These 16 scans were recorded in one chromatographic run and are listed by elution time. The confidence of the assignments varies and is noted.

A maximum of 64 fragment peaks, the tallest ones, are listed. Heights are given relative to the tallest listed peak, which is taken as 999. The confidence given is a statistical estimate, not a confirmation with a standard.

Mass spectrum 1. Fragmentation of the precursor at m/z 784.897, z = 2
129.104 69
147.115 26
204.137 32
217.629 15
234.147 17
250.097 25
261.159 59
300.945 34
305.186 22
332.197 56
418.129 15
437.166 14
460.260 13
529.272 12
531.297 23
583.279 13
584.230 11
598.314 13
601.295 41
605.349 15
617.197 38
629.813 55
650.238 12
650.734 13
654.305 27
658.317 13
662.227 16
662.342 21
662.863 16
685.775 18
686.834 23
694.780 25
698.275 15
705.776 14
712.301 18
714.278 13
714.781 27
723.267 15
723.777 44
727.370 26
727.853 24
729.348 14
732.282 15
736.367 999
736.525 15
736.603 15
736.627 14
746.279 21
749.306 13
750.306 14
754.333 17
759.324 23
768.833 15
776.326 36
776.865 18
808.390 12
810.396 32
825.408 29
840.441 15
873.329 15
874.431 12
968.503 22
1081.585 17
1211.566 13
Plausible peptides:
* DEDKLQNAHNVASK (90%)
Explained intensity: 13% | Neutral mass: 1567.779 Da
Peak annotations: 147.115: y_1 | 234.147: y_2 | 305.186: y_3 | 840.441: y_8 | 968.503: y_9 | 1081.585: y_10 | 605.349: y_11^2 | 662.863: y_12^2 | 727.370: y_13^2 | 601.295: b_5 | 729.348: b_6 | 129.104: y_1-18 | 583.279: b_5-18

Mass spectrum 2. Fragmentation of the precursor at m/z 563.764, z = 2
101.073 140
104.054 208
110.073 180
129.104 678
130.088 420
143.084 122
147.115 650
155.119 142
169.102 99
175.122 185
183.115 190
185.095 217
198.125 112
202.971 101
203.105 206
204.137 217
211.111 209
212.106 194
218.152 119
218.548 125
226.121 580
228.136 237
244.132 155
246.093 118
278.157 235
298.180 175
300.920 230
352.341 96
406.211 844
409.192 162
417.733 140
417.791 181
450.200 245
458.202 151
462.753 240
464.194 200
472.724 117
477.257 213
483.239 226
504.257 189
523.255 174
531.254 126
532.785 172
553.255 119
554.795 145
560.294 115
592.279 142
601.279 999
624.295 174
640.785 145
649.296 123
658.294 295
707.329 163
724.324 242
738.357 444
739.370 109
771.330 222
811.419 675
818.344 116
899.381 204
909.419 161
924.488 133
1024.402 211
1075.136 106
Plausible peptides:
* LNQM[Oxidation]M[Oxidation]AQMK (99%)
Explained intensity: 34% | Neutral mass: 1125.513 Da
Peak annotations: 147.115: y_1 | 278.157: y_2 | 406.211: y_3 | 477.257: y_4 | 624.295: y_5 | 771.330: y_6 | 899.381: y_7 | 450.200: y_7^2 | 228.136: b_2 | 129.104: y_1-18 | 130.088: y_1-17 | 560.294: y_5-64 | 707.329: y_6-64 | 211.111: b_2-17 | 101.073: immonium Q | 104.054: immonium M

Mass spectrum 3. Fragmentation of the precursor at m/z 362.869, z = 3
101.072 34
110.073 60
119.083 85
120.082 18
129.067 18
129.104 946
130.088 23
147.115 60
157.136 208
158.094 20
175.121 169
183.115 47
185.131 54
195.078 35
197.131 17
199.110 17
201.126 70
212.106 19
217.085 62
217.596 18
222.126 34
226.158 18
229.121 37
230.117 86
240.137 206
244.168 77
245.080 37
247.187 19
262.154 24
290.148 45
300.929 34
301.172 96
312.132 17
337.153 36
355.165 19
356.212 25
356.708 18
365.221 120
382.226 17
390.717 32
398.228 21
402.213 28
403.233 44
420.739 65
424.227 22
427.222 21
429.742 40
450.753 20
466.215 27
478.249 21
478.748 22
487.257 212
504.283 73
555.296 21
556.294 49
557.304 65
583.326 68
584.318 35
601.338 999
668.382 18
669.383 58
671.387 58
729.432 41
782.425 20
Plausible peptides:
* LDEKPTIDR (99%)
Explained intensity: 47% | Organism: Leuconostoc gasicomitatum | Neutral mass: 1085.585 Da
Peak annotations: 175.121: y_1 | 290.148: y_2 | 403.233: y_3 | 504.283: y_4 | 601.338: y_5 | 301.172: y_5^2 | 729.432: y_6 | 365.221: y_6^2 | 429.742: y_7^2 | 487.257: y_8^2 | 229.121: b_2 | 158.094: y_1-17 | 583.326: y_5-18 | 356.212: y_6-18^2 | 356.708: y_6-17^2 | 420.739: y_7-18^2 | 478.249: y_8-18^2 | 478.748: y_8-17^2 | 390.717: b_7-17^2 | 201.126: a_2 | 199.110: internal PT | 217.085: internal DE-28 | 226.158: internal KP | 245.080: internal DE | 427.222: internal PTID

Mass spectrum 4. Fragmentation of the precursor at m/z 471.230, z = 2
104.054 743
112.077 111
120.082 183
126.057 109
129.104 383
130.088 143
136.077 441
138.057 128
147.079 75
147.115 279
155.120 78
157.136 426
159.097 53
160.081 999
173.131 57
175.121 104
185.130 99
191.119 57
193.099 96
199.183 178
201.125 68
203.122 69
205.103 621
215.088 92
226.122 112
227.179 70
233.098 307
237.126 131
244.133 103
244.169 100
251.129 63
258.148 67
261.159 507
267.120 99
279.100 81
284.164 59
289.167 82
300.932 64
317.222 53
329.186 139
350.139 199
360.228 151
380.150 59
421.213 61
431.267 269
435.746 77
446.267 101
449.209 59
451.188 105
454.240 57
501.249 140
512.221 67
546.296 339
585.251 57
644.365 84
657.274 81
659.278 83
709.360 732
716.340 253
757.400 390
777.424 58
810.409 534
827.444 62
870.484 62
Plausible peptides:
* MTYDAVNK (99%)
Explained intensity: 53% | Neutral mass: 940.445 Da
Peak annotations: 147.115: y_1 | 261.159: y_2 | 360.228: y_3 | 431.267: y_4 | 546.296: y_5 | 709.360: y_6 | 810.409: y_7 | 233.098: b_2 | 129.104: y_1-18 | 130.088: y_1-17 | 244.133: y_2-17 | 215.088: b_2-18 | 205.103: a_2 | 279.100: internal YD | 350.139: internal YDA | 380.150: internal TYD | 449.209: internal YDAV | 451.188: internal TYDA | 104.054: immonium M | 136.077: immonium Y

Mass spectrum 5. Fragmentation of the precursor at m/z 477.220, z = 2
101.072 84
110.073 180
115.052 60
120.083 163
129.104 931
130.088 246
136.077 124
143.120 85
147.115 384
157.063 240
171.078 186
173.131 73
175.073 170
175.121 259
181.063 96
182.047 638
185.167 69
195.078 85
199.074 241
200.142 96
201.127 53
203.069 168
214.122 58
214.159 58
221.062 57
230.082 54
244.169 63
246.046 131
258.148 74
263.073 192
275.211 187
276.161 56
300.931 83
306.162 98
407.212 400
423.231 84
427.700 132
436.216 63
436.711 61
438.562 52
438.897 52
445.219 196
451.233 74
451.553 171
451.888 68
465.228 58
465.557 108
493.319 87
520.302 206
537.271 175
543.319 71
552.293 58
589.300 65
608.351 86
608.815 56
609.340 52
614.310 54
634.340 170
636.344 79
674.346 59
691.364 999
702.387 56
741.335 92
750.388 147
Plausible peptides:
* DM[Oxidation]GNITMR (99%)
Explained intensity: 28% | Neutral mass: 952.425 Da
Peak annotations: 175.121: y_1 | 306.162: y_2 | 407.212: y_3 | 520.302: y_4 | 634.340: y_5 | 691.364: y_6 | 263.073: b_2 | 199.074: b_2-64 | 445.219: prec-64^2
Another precursor seems to contribute: SDNVNFEK, charge 2, m/z 476.73; its peaks: 147.115: y_1 | 203.069: b_2 | 276.161: y_2 | 423.231: y_3 | 537.271: y_4 | 636.344: y_5 | 750.388: y_6

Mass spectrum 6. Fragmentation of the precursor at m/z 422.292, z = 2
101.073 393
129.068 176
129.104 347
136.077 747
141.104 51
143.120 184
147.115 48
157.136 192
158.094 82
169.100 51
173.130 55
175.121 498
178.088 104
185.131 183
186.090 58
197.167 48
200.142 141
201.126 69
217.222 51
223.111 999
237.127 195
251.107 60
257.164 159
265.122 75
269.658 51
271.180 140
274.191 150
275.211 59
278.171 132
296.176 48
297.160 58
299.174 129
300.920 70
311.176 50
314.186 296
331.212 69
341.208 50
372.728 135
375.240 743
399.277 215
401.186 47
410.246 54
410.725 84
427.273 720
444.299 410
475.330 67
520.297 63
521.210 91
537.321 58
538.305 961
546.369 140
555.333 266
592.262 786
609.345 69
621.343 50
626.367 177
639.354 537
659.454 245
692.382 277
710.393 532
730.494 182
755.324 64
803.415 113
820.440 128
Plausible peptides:
* IAIASIKK (90%)
Explained intensity: 11% | Organism: Leuconostoc gelidum | Neutral mass: 842.569 Da
Peak annotations: 147.115: y_1 | 275.211: y_2 | 475.330: y_4 | 546.369: y_5 | 659.454: y_6 | 730.494: y_7 | 185.131: b_2 | 129.104: y_1-18 | 157.136: a_2
Another precursor seems to contribute: KGAGIQATYTVR, charge 3, m/z 422.24; its peaks: 175.121: y_1 | 257.164: b_3 | 274.191: y_2 | 314.186: b_4 | 375.240: y_3 | 427.273: b_5 | 538.305: y_4 | 555.333: b_6 | 626.367: b_7 | 639.354: y_5 | 710.393: y_6

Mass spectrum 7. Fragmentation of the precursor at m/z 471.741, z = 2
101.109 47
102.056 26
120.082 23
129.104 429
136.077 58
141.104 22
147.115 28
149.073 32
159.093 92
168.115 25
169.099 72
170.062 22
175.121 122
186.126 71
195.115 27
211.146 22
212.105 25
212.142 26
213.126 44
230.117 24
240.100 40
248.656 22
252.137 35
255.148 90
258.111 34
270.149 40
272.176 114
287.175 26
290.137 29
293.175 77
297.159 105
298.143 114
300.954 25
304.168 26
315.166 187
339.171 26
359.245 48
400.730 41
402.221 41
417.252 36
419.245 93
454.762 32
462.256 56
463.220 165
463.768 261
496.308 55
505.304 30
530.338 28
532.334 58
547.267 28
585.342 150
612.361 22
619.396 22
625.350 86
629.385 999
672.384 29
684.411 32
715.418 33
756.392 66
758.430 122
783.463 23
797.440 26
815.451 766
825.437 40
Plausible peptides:
* WMEHALR (90%)
Explained intensity: 10% | Neutral mass: 941.467 Da
Peak annotations: 175.121: y_1 | 359.245: y_3 | 496.308: y_4 | 248.656: y_4^2 | 625.350: y_5 | 756.392: y_6 | 290.137: a_2 | 102.056: immonium E | 159.093: immonium W
Another precursor seems to contribute: KGEPIFPR, charge 2, m/z 472.28; its peaks: 186.126: b_2 | 272.176: y_2 | 419.245: y_3 | 532.334: y_4 | 629.385: y_5 | 672.384: b_6 | 758.430: y_6 | 815.451: y_7

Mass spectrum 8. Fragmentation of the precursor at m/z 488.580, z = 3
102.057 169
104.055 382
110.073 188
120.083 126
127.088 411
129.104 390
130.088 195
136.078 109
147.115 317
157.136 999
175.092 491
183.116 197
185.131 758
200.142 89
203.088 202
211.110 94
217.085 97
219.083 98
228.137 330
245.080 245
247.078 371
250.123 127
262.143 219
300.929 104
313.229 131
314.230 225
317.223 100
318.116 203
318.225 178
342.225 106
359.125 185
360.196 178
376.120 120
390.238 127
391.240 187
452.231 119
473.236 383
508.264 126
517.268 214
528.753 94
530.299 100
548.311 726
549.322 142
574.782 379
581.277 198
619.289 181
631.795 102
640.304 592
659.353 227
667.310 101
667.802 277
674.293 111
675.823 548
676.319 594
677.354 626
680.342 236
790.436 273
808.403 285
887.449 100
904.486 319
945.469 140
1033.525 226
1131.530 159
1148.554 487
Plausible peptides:
* IAMDENLEGTKDK (99%)
Explained intensity: 71% | Organism: Leuconostoc gelidum | Neutral mass: 1462.718 Da
Peak annotations: 147.115: y_1 | 262.143: y_2 | 390.238: y_3 | 548.311: y_5 | 677.354: y_6 | 790.436: y_7 | 904.486: y_8 | 1033.525: y_9 | 517.268: y_9^2 | 1148.554: y_10 | 574.782: y_10^2 | 640.304: y_11^2 | 675.823: y_12^2 | 185.131: b_2 | 674.293: b_6 | 129.104: y_1-18 | 130.088: y_1-17 | 530.299: y_5-18 | 508.264: y_9-18^2 | 1131.530: y_10-17 | 631.795: y_11-17^2 | 667.310: y_12-17^2 | 157.136: a_2 | 175.092: internal AM-28 | 200.142: internal NL-28 | 203.088: internal AM | 217.085: internal DE-28 | 219.083: internal MD-28 | 228.137: internal NL | 245.080: internal DE | 247.078: internal MD | 318.116: internal AMD | 359.125: internal DEN | 376.120: internal MDE | 102.057: immonium E | 104.055: immonium M | 676.319: y_12^2 isotope

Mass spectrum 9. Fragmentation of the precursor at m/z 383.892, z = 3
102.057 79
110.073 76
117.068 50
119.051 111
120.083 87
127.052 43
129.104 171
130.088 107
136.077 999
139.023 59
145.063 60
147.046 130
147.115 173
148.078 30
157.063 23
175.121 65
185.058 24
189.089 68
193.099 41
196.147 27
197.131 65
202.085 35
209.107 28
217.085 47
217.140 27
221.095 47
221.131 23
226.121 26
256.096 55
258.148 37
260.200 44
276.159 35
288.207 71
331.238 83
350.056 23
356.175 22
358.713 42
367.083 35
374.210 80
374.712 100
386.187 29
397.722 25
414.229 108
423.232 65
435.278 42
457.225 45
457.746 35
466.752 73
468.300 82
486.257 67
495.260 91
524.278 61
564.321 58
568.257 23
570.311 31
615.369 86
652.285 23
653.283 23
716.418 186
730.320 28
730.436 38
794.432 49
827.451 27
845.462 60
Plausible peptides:
* LNKPM[Oxidation]IYVR (65%)
* other (35%)
Neutral mass: 1148.654 Da
Peak annotations: 175.121: y_1 | 794.432: y_6 | 397.722: y_6^2 | 435.278: b_4-18 | 136.077: immonium Y

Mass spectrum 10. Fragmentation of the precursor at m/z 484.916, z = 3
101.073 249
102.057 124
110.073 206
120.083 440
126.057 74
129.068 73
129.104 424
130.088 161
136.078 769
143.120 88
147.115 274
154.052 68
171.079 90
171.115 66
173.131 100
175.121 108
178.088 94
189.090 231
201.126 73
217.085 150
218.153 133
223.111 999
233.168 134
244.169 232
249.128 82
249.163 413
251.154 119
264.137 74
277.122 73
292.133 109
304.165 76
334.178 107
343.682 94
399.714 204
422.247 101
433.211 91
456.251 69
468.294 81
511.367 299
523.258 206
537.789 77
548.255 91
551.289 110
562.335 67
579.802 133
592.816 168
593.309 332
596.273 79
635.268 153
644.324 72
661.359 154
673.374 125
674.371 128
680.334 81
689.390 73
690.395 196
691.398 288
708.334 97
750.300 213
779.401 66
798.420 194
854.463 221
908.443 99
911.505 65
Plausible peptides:
* SYQYIHLENSAK (99%)
Explained intensity: 42% | Organism: Leuconostoc gasicomitatum | Neutral mass: 1451.726 Da
Peak annotations: 147.115: y_1 | 218.153: y_2 | 661.359: y_6 | 798.420: y_7 | 399.714: y_7^2 | 911.505: y_8 | 537.789: y_9^2 | 129.104: y_1-18 | 130.088: y_1-17 | 201.126: y_2-17 | 592.816: y_10-18^2 | 593.309: y_10-17^2 | 223.111: a_2 | 101.073: immonium Q | 102.057: immonium E | 110.073: immonium H | 136.078: immonium Y

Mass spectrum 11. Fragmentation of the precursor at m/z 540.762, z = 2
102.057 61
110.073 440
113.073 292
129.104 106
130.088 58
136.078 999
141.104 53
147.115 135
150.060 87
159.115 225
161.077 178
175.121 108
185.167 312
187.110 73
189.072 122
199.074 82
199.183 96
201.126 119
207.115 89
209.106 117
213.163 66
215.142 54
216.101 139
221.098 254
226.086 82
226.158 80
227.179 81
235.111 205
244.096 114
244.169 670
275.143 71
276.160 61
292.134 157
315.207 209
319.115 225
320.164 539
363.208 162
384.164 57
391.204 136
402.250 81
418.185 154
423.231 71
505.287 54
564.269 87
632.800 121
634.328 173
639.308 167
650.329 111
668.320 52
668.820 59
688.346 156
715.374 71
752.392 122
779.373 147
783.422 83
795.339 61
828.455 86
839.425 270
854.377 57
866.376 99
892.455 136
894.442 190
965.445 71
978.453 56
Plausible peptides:
* GMLENM[Oxidation]LEK (90%)
Explained intensity: 13% | Neutral mass: 1079.509 Da
Peak annotations: 147.115: y_1 | 276.160: y_2 | 650.329: y_5 | 779.373: y_6 | 892.455: y_7 | 189.072: b_2 | 129.104: y_1-18 | 130.088: y_1-17 | 715.374: y_6-64 | 828.455: y_7-64 | 161.077: a_2 | 102.057: immonium E
Another precursor seems to contribute: NESLSEFEK, charge 2, m/z 541.76; its peaks: 244.096: b_2 | 423.231: y_3 | 639.308: y_5 | 752.392: y_6 | 839.425: y_7

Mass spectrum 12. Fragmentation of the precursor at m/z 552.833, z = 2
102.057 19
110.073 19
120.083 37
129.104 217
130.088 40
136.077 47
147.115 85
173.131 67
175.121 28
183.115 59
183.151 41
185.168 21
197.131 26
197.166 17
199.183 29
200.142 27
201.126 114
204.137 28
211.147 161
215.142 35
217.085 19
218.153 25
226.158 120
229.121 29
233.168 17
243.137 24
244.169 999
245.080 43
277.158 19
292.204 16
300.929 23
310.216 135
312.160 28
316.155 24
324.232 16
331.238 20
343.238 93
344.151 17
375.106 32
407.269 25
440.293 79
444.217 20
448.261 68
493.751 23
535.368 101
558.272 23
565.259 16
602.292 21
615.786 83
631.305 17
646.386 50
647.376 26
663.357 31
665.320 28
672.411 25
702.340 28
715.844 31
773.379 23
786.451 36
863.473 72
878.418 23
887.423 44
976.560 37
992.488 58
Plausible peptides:
* KLSISQPFGK (90%)
Explained intensity: 16% | Organism: Leuconostoc gasicomitatum | Neutral mass: 1103.651 Da
Peak annotations: 147.115: y_1 | 204.137: y_2 | 448.261: y_4 | 663.357: y_6 | 863.473: y_8 | 976.560: y_9 | 129.104: y_1-18 | 130.088: y_1-17 | 120.083: immonium F

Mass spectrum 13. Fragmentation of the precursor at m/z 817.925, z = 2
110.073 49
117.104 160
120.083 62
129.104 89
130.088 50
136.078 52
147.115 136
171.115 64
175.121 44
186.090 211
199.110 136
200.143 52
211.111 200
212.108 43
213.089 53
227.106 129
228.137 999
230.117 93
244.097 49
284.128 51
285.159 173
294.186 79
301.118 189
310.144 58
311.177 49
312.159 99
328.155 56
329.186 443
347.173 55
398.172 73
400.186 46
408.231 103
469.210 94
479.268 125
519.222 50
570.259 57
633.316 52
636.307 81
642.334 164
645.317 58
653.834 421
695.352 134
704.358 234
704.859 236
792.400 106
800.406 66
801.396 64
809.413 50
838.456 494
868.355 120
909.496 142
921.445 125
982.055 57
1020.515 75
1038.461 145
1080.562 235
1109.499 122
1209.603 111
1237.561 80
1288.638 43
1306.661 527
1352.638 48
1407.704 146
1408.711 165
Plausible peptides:
* VQTPEGNAPVYANFK (99%)
Explained intensity: 74% | Neutral mass: 1633.835 Da
Peak annotations: 147.115: y_1 | 294.186: y_2 | 408.231: y_3 | 479.268: y_4 | 642.334: y_5 | 838.456: y_7 | 909.496: y_8 | 1080.562: y_10 | 1209.603: y_11 | 1306.661: y_12 | 653.834: y_12^2 | 1407.704: y_13 | 704.358: y_13^2 | 228.137: b_2 | 329.186: b_3 | 129.104: y_1-18 | 130.088: y_1-17 | 1288.638: y_12-18 | 645.317: y_12-17^2 | 695.352: y_13-18^2 | 211.111: b_2-17 | 311.177: b_3-18 | 312.159: b_3-17 | 200.143: a_2 | 809.413: prec-17^2 | 171.115: internal TP-28 | 199.110: internal TP | 227.106: internal PE | 230.117: internal QT | 284.128: internal PEG | 310.144: internal TPE-18 | 328.155: internal TPE | 398.172: internal PEGN | 469.210: internal PEGNA | 120.083: immonium F | 136.078: immonium Y | 704.859: y_13^2 isotope | 1408.711: y_13 isotope
Another precursor seems to contribute: ANDVQAGLSFDGDGDR, charge 2, m/z 818.87; its peaks: 175.121: y_1 | 186.090: b_2 | 301.118: b_3 | 347.173: y_3 | 400.186: b_4 | 519.222: y_5 | 868.355: y_8 | 1038.461: y_10 | 1109.499: y_11 | 1237.561: y_12

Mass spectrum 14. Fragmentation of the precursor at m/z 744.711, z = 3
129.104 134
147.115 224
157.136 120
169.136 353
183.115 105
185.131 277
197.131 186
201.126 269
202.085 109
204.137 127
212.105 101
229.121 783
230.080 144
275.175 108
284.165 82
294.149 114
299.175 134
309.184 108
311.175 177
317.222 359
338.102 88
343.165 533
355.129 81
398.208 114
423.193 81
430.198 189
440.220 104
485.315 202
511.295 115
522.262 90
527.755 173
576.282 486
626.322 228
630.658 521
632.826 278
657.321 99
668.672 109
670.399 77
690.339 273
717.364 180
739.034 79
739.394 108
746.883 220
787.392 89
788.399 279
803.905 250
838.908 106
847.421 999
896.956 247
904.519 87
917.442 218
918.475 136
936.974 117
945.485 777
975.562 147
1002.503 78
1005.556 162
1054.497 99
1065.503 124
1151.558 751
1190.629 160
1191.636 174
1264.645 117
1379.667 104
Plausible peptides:
* LDNPVSNLDLPHEAGNNDGLK (99%)
Explained intensity: 79% | Neutral mass: 2231.111 Da
Peak annotations: 147.115: y_1 | 317.222: y_3 | 717.364: y_7 | 788.399: y_8 | 917.442: y_9 | 1054.497: y_10 | 527.755: y_10^2 | 1151.558: y_11 | 576.282: y_11^2 | 1264.645: y_12 | 632.826: y_12^2 | 1379.667: y_13 | 690.339: y_13^2 | 746.883: y_14^2 | 803.905: y_15^2 | 847.421: y_16^2 | 896.956: y_17^2 | 945.485: y_18^2 | 630.658: y_18^3 | 1002.503: y_19^2 | 668.672: y_19^3 | 229.121: b_2 | 343.165: b_3 | 440.220: b_4 | 626.322: b_6 | 129.104: y_1-18 | 838.908: y_16-17^2 | 936.974: y_18-17^2 | 423.193: b_4-17 | 522.262: b_5-17 | 201.126: a_2 | 739.034: prec-17^3 | 169.136: internal PV-28 | 197.131: internal PV | 202.085: internal SN | 212.105: internal NP | 230.080: internal DN | 284.165: internal PVS | 311.175: internal NPV | 398.208: internal NPVS | 430.198: internal SNLD | 511.295: internal PVSNL
Another precursor seems to contribute: LAIGQSTFNAPIAGK, charge 2, m/z 744.42; its peaks: 185.131: b_2 | 204.137: y_2 | 275.175: y_3 | 485.315: y_5 | 670.399: y_7 | 1190.629: y_12

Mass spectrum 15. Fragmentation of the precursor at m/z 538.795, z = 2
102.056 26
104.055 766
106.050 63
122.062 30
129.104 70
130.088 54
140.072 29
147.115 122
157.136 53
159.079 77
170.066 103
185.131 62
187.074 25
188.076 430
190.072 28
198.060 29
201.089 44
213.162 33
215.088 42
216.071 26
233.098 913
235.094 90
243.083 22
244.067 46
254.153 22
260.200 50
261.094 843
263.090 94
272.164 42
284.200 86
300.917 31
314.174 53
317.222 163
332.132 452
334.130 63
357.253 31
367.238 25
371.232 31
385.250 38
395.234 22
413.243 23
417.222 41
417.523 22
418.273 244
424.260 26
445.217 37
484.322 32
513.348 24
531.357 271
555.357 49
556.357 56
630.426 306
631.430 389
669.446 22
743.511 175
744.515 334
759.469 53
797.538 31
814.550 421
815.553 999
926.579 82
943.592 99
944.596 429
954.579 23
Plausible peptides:
* DAMTDLAVLK (90%)
Explained intensity: 13% | Neutral mass: 1075.575 Da
Peak annotations: 147.115: y_1 | 260.200: y_2 | 759.469: y_7 | 187.074: b_2 | 129.104: y_1-18 | 130.088: y_1-17 | 371.232: y_7-18^2 | 159.079: a_2 | 104.055: immonium M

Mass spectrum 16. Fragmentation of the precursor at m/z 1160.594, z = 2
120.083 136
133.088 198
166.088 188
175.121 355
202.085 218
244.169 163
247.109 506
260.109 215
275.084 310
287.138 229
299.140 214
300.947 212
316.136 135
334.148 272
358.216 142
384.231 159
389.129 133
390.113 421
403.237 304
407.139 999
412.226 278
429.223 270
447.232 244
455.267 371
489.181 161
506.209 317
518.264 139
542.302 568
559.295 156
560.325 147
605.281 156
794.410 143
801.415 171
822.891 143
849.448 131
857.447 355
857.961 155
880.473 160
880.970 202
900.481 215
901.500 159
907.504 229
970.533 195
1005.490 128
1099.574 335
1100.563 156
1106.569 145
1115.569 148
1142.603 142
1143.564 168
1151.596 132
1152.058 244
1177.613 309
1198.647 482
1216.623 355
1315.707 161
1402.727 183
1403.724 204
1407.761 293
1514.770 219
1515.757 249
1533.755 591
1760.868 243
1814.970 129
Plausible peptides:
* VM[Oxidation]SLLSDM[Oxidation]NVVELSEVSPNPK (99%)
Explained intensity: 31% | Neutral mass: 2319.173 Da
Peak annotations: 244.169: y_2 | 358.216: y_3 | 455.267: y_4 | 542.302: y_5 | 857.447: y_8 | 970.533: y_9 | 1099.574: y_10 | 1198.647: y_11 | 1760.868: y_16 | 334.148: b_3 | 447.232: b_4 | 560.325: b_5 | 316.136: b_3-18 | 429.223: b_4-18 | 1533.755: b_14-17 | 1151.596: prec-18^2 | 299.140: internal SPN
Another precursor seems to contribute: FYNSFQPNHYDIYLDIDR, charge 2, m/z 1160.55; its peaks: 175.121: y_1 | 403.237: y_3 | 518.264: y_4 | 794.410: y_6 | 907.504: y_7

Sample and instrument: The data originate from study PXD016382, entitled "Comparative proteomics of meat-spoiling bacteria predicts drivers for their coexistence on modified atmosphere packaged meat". Recorded for this sample: material: bacterial cells; medium: meat simulation medium; time: exponential growth phase. For digestion, trypsin was used. Setup: Q Exactive HF-X, HCD.